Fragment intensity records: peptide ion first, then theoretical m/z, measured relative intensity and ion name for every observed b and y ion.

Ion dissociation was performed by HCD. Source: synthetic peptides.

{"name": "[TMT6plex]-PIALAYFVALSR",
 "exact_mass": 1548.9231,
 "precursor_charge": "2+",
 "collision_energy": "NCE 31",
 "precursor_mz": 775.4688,
 "ions": [[511.344,100,"b(3)"],[440.307,95,"b(2)"],[695.465,70,"b(5)"],[624.428,69,"b(4)"],[1110.631,63,"y(10)"],[175.119,61,"y(1)"],[926.509,58,"y(8)"],[858.529,52,"b(6)"],[1039.594,49,"y(9)"],[1005.597,39,"b(7)"],[855.472,35,"y(7)"],[1104.666,24,"b(8)"],[1175.703,21,"b(9)"],[1223.715,21,"y(11)"],[446.272,17,"y(4)"],[692.409,17,"y(6)"],[262.151,15,"y(2)"],[545.341,13,"y(5)"],[1375.819,9,"b(11)"],[1288.787,8,"b(10)"],[327.223,7,"b(1)"],[375.235,6,"y(3)"]]}

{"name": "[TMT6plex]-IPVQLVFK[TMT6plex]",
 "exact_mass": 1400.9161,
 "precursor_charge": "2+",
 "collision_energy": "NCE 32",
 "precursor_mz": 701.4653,
 "ions": [[343.254,100,"b(1)"],[1059.676,95,"y(7)"],[523.344,21,"y(2)"],[622.413,14,"y(3)"],[376.276,12,"y(1)"],[735.497,9,"y(4)"],[530.342,8,"y(7)(2+)"],[863.555,7,"y(5)"],[539.375,5,"b(3)"],[667.434,5,"b(4)"],[879.586,5,"b(6)"],[780.518,4,"b(5)"],[1026.655,3,"b(7)"],[440.307,2,"b(2)"],[962.624,2,"y(6)"],[432.281,1,"y(5)(2+)"]]}

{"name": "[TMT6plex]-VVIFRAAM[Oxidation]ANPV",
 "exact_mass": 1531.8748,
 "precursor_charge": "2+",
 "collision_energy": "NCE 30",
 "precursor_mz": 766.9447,
 "ions": [[215.139,100,"y(2)"],[659.879,61,"b(10)(2+)"],[329.239,48,"b(1)"],[428.307,23,"b(2)"],[541.391,13,"b(3)"],[1204.651,12,"y(11)"],[329.182,11,"y(3)"],[1318.750,10,"b(10)"],[708.405,9,"b(11)(2+)"],[567.339,7,"b(8)(2+)"],[602.857,7,"b(9)(2+)"],[1105.582,6,"y(10)"],[493.821,4,"b(7)(2+)"],[992.498,4,"y(9)"],[688.460,3,"b(4)"],[458.303,2,"b(6)(2+)"],[986.635,2,"b(7)"],[1133.670,2,"b(8)"]]}

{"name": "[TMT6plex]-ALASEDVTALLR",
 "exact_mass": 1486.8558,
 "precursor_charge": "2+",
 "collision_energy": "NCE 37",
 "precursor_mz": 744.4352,
 "ions": [[301.207,100,"b(1)"],[175.119,97,"y(1)"],[672.440,85,"y(6)"],[816.430,80,"b(6)"],[414.291,59,"b(2)"],[485.328,42,"b(3)"],[1074.579,30,"y(10)"],[1187.663,29,"y(11)"],[1003.542,22,"y(9)"],[701.403,19,"b(5)"],[1087.583,19,"b(9)"],[915.498,18,"b(7)"],[572.361,16,"b(4)"],[787.467,15,"y(7)"],[1016.546,13,"b(8)"],[1200.667,12,"b(10)"],[288.203,11,"y(2)"],[573.372,11,"y(5)"],[916.510,11,"y(8)"],[472.324,9,"y(4)"],[401.287,8,"y(3)"],[1313.751,8,"b(11)"],[458.759,2,"y(8)(2+)"]]}

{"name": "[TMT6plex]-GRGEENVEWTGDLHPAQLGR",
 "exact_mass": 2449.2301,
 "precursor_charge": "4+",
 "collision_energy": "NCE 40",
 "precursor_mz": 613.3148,
 "ions": [[641.373,100,"y(6)"],[780.368,73,"b(12)(2+)"],[550.780,40,"b(8)(2+)"],[544.320,18,"y(5)"],[643.820,14,"b(9)(2+)"],[1100.553,14,"b(8)"],[436.725,10,"b(6)(2+)"],[175.119,8,"y(1)"],[473.283,8,"y(4)"],[486.259,7,"b(7)(2+)"],[694.344,7,"b(10)(2+)"],[321.190,6,"y(6)(2+)"],[1559.729,6,"b(12)"],[722.855,5,"b(11)(2+)"],[778.432,5,"y(7)"],[345.224,4,"y(3)"],[379.703,4,"b(5)(2+)"],[836.910,4,"b(13)(2+)"],[872.442,4,"b(6)"],[232.140,3,"y(2)"],[389.720,3,"y(7)(2+)"],[758.399,3,"b(5)"],[971.511,3,"b(7)"],[315.182,2,"b(4)(2+)"],[891.516,2,"y(8)"],[443.293,1,"b(2)"],[629.357,1,"b(4)"],[1063.564,1,"y(10)"],[1164.612,1,"y(11)"],[1286.633,1,"b(9)"]]}

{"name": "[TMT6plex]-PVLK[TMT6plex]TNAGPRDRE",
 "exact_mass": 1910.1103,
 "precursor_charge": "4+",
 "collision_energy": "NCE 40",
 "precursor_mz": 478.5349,
 "ions": [[448.820,100,"b(4)(2+)"],[426.291,66,"b(2)"],[556.366,59,"b(6)(2+)"],[304.162,44,"y(2)"],[499.344,37,"b(5)(2+)"],[536.659,33,"b(11)(3+)"],[539.375,15,"b(3)"],[591.884,12,"b(7)(2+)"],[419.188,11,"y(3)"],[620.395,11,"b(8)(2+)"],[495.949,7,"y(11)(3+)"],[528.972,6,"y(12)(3+)"],[148.060,5,"y(1)"],[327.223,5,"b(1)"],[365.186,5,"y(6)(2+)"],[400.704,5,"y(7)(2+)"],[457.726,5,"y(8)(2+)"],[508.249,5,"y(9)(2+)"],[792.955,5,"y(12)(2+)"],[743.420,4,"y(11)(2+)"],[336.675,3,"y(5)(2+)"]]}

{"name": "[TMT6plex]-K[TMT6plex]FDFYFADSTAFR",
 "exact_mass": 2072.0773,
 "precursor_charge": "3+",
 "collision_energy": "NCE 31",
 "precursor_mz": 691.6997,
 "ions": [[425.265,100,"b(3)(2+)"],[746.897,41,"b(8)(2+)"],[581.304,33,"y(5)"],[580.331,24,"b(5)(2+)"],[653.865,19,"b(6)(2+)"],[498.800,15,"b(4)(2+)"],[767.368,13,"y(7)"],[175.119,12,"y(1)"],[1224.568,11,"y(10)"],[689.384,10,"b(7)(2+)"],[914.437,10,"y(8)"],[696.331,8,"y(6)"],[294.218,5,"b(1)(2+)"],[790.414,4,"b(9)(2+)"],[840.937,4,"b(10)(2+)"],[876.456,4,"b(11)(2+)"],[1077.500,4,"y(9)"],[949.990,3,"b(12)(2+)"],[367.752,2,"b(2)(2+)"],[587.428,2,"b(1)"],[322.187,1,"y(2)"],[393.224,1,"y(3)"],[494.272,1,"y(4)"],[849.523,1,"b(3)"]]}

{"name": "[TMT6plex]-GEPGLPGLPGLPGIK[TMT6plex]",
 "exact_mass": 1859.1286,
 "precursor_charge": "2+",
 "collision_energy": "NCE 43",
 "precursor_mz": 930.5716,
 "ions": [[416.234,100,"b(2)"],[643.434,100,"y(4)"],[376.276,56,"y(1)"],[570.308,55,"b(4)"],[683.393,36,"b(5)"],[287.192,30,"b(1)"],[910.592,21,"y(7)"],[837.467,15,"b(7)"],[513.287,10,"b(3)"],[546.381,9,"y(3)"],[950.551,8,"b(8)"],[756.518,5,"y(5)"],[1177.751,5,"y(10)"],[813.540,3,"y(6)"],[1104.625,3,"b(10)"],[780.445,2,"b(6)"],[1023.676,1,"y(8)"],[1217.709,1,"b(11)"]]}

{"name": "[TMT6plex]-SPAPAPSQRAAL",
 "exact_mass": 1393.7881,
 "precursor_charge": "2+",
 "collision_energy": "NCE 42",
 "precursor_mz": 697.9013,
 "ions": [[317.202,100,"b(1)"],[653.382,62,"b(5)"],[1078.600,55,"y(11)"],[485.292,54,"b(3)"],[910.510,36,"y(9)"],[742.421,28,"y(7)"],[965.525,15,"b(8)"],[561.317,12,"b(9)(2+)"],[981.548,9,"y(10)"],[371.714,8,"y(7)(2+)"],[813.458,8,"y(8)"],[414.255,7,"b(2)"],[430.277,7,"y(4)"],[837.467,6,"b(7)"],[558.336,5,"y(5)"],[582.345,5,"b(4)"],[132.102,4,"y(1)"],[203.139,4,"y(2)"],[645.368,4,"y(6)"],[455.759,3,"y(9)(2+)"],[596.835,3,"b(10)(2+)"],[632.354,3,"b(11)(2+)"],[274.176,1,"y(3)"],[407.233,1,"y(8)(2+)"]]}